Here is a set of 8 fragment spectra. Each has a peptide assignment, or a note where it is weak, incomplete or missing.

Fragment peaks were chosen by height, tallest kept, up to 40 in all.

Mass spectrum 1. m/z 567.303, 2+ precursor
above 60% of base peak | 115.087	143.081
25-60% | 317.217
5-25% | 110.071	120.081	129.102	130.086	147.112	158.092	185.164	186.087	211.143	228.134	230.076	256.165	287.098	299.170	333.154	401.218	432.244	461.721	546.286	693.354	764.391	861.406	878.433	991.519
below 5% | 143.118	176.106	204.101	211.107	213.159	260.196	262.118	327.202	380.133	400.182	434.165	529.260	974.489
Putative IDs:
1. [Carbamyl]-VINAFNDGLK (fairly high, 85%)
Order taken from the database: none
Identified fragments:
| m/z | ion |
|---|---|
| 115.09 | a1 |
| 120.08 | F immonium |
| 129.10 | y1-H2O |
| 130.09 | y1-NH3 |
| 143.08 | b1 |
| 147.11 | y1 |
| 158.09 | int NA-CO |
| 186.09 | int NA |
| 228.13 | int IN |
| 230.08 | int ND |
| 256.17 | b2 |
| 260.20 | y2 |
| 262.12 | int FN |
| 287.10 | int NDG |
| 299.17 | int INA |
| 317.22 | y3 |
| 333.15 | int NAF |
| 400.18 | int NDGL |
| 432.24 | y4 |
| 434.17 | int FNDG |
| 529.26 | y5-NH3 |
| 546.29 | y5 |
| 693.35 | y6 |
| 764.39 | y7 |
| 861.41 | y8-NH3 |
| 878.43 | y8 |
| 974.49 | y9-NH3 |
| 991.52 | y9 |

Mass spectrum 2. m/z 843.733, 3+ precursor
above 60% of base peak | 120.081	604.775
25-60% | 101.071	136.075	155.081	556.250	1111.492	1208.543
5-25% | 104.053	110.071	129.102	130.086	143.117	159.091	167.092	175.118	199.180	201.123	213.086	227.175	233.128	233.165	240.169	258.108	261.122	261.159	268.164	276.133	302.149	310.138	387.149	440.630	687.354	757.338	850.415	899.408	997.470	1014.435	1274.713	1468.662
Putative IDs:
1. LFQEEFPGIPYPPDAAVEC[Carbamidomethyl]H[Carbamidomethyl]R (very low, 30%)
2. LFQEEFPGIPYPPDAAVE[Carbamidomethyl]C[Carbamidomethyl]HR (very low, 10%)
Localization is not certain.
Identified fragments for the leading candidate:
| m/z | ion |
|---|---|
| 101.07 | Q immonium |
| 110.07 | H immonium |
| 120.08 | F immonium |
| 136.08 | Y immonium |
| 155.08 | int PG |
| 175.12 | y1 |
| 213.09 | int PD |
| 233.13 | int PY-CO |
| 233.17 | a2 |
| 258.11 | int QE |
| 261.12 | int PY |
| 261.16 | b2 |
| 268.16 | int PGI |
| 276.13 | int FQ |
| 302.15 | int FPG |
| 310.14 | int PPD |
| 387.15 | int QEE |
| 556.25 | y9++ |
| 604.78 | y10++ |
| 757.34 | y5 |
| 899.41 | y7 |
| 997.47 | y17-H2O++ |
| 1014.44 | y8 |
| 1111.49 | y9 |
| 1208.54 | y10 |
| 1468.66 | y12 |

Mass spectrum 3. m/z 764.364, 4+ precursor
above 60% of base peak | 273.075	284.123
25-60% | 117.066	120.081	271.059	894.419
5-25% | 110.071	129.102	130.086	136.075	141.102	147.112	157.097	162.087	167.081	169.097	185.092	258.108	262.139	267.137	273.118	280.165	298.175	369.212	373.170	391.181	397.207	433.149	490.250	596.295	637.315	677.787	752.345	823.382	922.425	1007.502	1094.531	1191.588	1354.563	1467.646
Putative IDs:
1. [Carbamidomethyl]-SQC[Carbamidomethyl]LAEIEHDNIPADLPSIAADFVEDK (medium, 65%)
Identified fragments:
| m/z | ion |
|---|---|
| 110.07 | H immonium |
| 117.07 | a1 |
| 120.08 | F immonium |
| 129.10 | y1-H2O |
| 130.09 | y1-NH3 |
| 141.10 | int PA-CO |
| 147.11 | y1 |
| 157.10 | int PS-CO |
| 167.08 | int PS-H2O |
| 169.10 | int PA |
| 185.09 | int PS |
| 258.11 | int AAD |
| 262.14 | y2 |
| 273.12 | b2 |
| 280.17 | int LPS-H2O |
| 284.12 | int PAD |
| 298.18 | int LPS |
| 369.21 | int PSIA |
| 373.17 | y3-H2O |
| 391.18 | y3 |
| 397.21 | int IPAD |
| 433.15 | b3 |
| 490.25 | y4 |
| 596.30 | y11++ |
| 637.32 | y5 |
| 677.79 | b11++ |
| 752.35 | y6 |
| 823.38 | y7 |
| 894.42 | y8 |
| 1007.50 | y9 |
| 1094.53 | y10 |
| 1191.59 | y11 |
| 1354.56 | b11 |
| 1467.65 | b12 |

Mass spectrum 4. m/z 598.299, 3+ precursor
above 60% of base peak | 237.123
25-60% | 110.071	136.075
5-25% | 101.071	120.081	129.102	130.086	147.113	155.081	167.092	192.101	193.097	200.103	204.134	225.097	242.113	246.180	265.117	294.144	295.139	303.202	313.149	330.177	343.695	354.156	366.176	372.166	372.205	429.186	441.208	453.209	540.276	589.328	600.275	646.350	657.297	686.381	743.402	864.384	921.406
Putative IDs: none found

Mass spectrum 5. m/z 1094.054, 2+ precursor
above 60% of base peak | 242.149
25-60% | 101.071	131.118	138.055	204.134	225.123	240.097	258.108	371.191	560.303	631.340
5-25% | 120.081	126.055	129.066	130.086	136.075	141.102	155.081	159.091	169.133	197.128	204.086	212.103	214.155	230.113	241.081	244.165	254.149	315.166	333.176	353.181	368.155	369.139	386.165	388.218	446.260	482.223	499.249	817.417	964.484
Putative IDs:
1. LQEQLGPVTQEFWANLE[Carbamidomethyl]K (low, 55%)
2. LQEQLGPVTQEFWANLEK[Carbamidomethyl] (very low, 20%)
Localization is not certain.
Identified fragments for the leading candidate:
| m/z | ion |
|---|---|
| 101.07 | Q immonium |
| 120.08 | F immonium |
| 130.09 | y1-NH3 |
| 155.08 | int GP |
| 159.09 | W immonium |
| 169.13 | int PV-CO |
| 197.13 | int PV |
| 212.10 | int TQ-H2O |
| 214.16 | a2 |
| 225.12 | b2-NH3 |
| 230.11 | int TQ |
| 240.10 | int QE-H2O |
| 242.15 | b2 |
| 254.15 | int GPV |
| 258.11 | int QE |
| 315.17 | y2-H2O |
| 333.18 | y2 |
| 353.18 | b3-H2O |
| 368.16 | int QEQ-H2O |
| 371.19 | b3 |
| 386.17 | int QEQ |
| 446.26 | y3 |
| 482.22 | b4-NH3 |
| 499.25 | b4 |
| 560.30 | y4 |
| 631.34 | y5 |
| 817.42 | y6 |
| 964.48 | y7 |

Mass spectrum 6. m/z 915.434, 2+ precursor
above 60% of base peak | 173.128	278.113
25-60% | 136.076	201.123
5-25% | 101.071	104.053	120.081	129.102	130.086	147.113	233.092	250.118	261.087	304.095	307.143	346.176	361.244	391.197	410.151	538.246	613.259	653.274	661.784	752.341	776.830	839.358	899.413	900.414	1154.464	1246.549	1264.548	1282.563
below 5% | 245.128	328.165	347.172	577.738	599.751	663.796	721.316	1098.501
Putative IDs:
1. YNILPEAEGEAPFTLK and a calcium ion in place of two protons (+37.947 Da), position not fixed by the fragments (low, 40%)
Identified fragments:
| m/z | ion |
|---|---|
| 120.08 | F immonium |
| 129.10 | y1-H2O |
| 130.09 | y1-NH3 |
| 136.08 | Y immonium |
| 147.11 | y1 |
| 245.13 | int PF |
| 250.12 | a2 |
| 261.09 | b2-NH3 |
| 278.11 | b2 |
| 328.17 | int PFT-H2O |
| 346.18 | int PFT |
| 361.24 | y3 |
| 391.20 | b3 |
| 663.80 | y12++ |
| 839.36 | b7 |
| 1154.46 | b10 |

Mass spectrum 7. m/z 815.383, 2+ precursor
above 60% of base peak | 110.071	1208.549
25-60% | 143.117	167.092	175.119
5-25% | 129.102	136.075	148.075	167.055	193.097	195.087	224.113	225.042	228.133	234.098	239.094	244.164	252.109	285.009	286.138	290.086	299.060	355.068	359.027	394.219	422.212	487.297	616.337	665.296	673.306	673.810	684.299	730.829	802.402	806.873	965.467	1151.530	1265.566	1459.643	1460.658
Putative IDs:
1. [Carbamidomethyl]-IGGHGGEYGEEALQR (medium, 75%)
Identified fragments:
| m/z | ion |
|---|---|
| 110.07 | H immonium |
| 136.08 | Y immonium |
| 143.12 | a1 |
| 167.09 | int GH-CO |
| 175.12 | y1 |
| 195.09 | int GH |
| 228.13 | b2 |
| 252.11 | int GGH |
| 394.22 | a4 |
| 422.21 | b4 |
| 487.30 | y4 |
| 616.34 | y5 |
| 665.30 | b7 |
| 673.31 | y12++ |
| 673.81 | y12++ isotope |
| 802.40 | y7 |
| 806.87 | p-NH3++ |
| 965.47 | y8 |
| 1151.53 | y10 |
| 1208.55 | y11 |
| 1459.64 | y14 |
| 1460.66 | y14 isotope |

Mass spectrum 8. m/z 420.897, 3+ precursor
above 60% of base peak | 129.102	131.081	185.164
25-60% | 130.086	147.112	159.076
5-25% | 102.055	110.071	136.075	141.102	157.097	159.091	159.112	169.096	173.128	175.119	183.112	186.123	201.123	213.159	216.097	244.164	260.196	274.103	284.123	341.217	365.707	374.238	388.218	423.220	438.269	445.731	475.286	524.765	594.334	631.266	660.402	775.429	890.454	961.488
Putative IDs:
1. VLSADDK[Carbamidomethyl]TNIK (fairly high, 85%)
Order taken from the database: V1-L2
Identified fragments:
| m/z | ion |
|---|---|
| 129.10 | y1-H2O |
| 130.09 | y1-NH3 |
| 131.08 | int SA-CO |
| 147.11 | y1 |
| 159.08 | int SA |
| 173.13 | int LS-CO |
| 183.11 | int LS-H2O |
| 185.16 | a2 |
| 201.12 | int LS |
| 213.16 | b2 |
| 216.10 | int TN |
| 260.20 | y2 |
| 274.10 | int SAD |
| 374.24 | y3 |
| 388.22 | y6++ |
| 445.73 | y7++ |
| 475.29 | y4 |
| 524.77 | y9++ |
| 660.40 | y5 |
| 775.43 | y6 |
| 890.45 | y7 |
| 961.49 | y8 |

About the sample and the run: Organism: Rattus norvegicus. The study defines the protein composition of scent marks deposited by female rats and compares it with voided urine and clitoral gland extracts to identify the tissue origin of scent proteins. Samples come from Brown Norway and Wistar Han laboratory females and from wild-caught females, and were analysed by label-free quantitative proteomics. Proteins were digested with trypsin.